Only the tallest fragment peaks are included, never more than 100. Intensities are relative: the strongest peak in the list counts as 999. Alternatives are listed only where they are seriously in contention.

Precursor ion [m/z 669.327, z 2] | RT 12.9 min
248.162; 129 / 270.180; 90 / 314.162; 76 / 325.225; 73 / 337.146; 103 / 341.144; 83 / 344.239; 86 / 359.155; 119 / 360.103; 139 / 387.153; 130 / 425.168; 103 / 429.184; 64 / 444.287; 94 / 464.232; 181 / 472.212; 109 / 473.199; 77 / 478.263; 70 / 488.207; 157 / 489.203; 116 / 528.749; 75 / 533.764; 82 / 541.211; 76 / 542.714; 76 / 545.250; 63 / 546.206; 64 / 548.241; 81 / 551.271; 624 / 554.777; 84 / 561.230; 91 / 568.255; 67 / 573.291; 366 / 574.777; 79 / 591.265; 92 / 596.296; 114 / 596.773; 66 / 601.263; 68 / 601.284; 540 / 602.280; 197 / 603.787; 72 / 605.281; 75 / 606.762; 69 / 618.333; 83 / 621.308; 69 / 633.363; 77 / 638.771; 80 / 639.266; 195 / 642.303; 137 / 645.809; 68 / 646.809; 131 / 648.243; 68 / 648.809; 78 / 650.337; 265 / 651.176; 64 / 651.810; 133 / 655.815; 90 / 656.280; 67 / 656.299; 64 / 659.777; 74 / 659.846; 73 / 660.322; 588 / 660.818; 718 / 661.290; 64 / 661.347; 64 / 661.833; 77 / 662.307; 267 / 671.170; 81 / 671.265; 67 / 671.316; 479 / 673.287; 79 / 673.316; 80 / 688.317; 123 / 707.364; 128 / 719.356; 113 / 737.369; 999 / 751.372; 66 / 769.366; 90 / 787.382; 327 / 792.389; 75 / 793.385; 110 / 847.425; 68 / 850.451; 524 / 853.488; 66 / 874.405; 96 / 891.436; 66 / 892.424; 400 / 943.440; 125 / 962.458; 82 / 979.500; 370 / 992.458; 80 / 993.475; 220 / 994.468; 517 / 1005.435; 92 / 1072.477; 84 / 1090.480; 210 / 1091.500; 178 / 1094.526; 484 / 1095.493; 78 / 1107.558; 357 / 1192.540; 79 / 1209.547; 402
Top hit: KDDEISVSSETK, 0.99
Modifications: none | Cleavages seen: 9 of 11 | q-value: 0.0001 | Measured neutral mass: 1336.639 Da | Order not shown by the fragments: S9-E10, T11-K12
Matched peaks:
- y2, 248.162
- b3-H2O, 341.144
- b3, 359.155
- internal DDE, 360.103
- y4, 464.232
- b4, 488.207
- y5, 551.271
- a5, 573.291
- y11-NH3²⁺, 596.773
- b5, 601.284
- y11²⁺, 605.281
- y6, 650.337
- parent-H2O²⁺, 660.322
- parent-NH3²⁺, 660.818
- b6, 688.317
- y7-H2O, 719.356
- y7, 737.369
- b7-H2O, 769.366
- b7, 787.382
- y8, 850.451
- b8, 874.405
- b9-H2O, 943.440
- y9-NH3, 962.458
- y9, 979.500
- b10-H2O, 1072.477
- b10, 1090.480
- y10, 1094.526
- y11-NH3, 1192.540
- y11, 1209.547

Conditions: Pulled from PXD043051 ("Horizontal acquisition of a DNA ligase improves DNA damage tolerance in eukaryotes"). Organism(s): Adineta vaga. Recorded for this sample: material: whole animal soluble protein extract. Enzyme: trypsin. The spectra were recorded on timsTOF Pro.